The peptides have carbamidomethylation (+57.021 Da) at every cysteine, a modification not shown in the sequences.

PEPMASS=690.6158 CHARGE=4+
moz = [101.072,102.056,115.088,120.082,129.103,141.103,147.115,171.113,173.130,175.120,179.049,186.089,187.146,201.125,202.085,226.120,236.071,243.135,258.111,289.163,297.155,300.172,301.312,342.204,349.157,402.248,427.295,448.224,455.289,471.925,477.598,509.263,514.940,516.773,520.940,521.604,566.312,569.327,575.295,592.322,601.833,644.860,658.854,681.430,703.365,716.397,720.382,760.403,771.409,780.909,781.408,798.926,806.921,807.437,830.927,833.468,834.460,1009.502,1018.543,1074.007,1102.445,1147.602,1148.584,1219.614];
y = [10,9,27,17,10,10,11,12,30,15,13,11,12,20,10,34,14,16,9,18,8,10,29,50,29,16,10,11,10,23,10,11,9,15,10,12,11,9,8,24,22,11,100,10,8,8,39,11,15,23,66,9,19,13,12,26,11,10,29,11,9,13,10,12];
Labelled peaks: 658.854 b13++, 720.382 y5, 1018.543 y8, 833.468 y6, 592.322 y4, 471.925 b14+++, 601.833 b12++, 806.921 b16++, 289.163 y2, 402.248 y3, 516.773 b10++, 175.120 y1, 771.409 b15++, 1147.602 y9, 171.113 a2, 566.312 b11++, 101.072 Imm-Q, 258.111 internal-AEG, 102.056 Imm-E, 575.295 y4-NH3, 297.155 internal-PQA
Plausible peptides:
1) TPSDKPVAHVVANPQAEGQLQW[+3.9949]LNR, 90%
Modified residues: oxidation to kynurenine on W22
Precursor error: +6.9 ppm
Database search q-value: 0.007
Protein match: Tumor necrosis factor (TNF, P01375)
Position in protein: 83-107
Precursor neutral mass: 2758.434 Da

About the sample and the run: Species of origin: Homo sapiens. The sample: material: explant culture medium; clinical group: normal (Collins grade 0-1); treatment: mechanical injury + TNF-alpha/IL-6/sIL-6R; dose: 60% strain impact; 25 ng/mL TNF-alpha + 50 ng/mL IL-6 + 250 ng/mL sIL-6R; time: pooled medium days 3-21; medium: low-glucose phenol red-free DMEM. Digestion was done with trypsin. These are HCD spectra acquired on Q Exactive HF-X.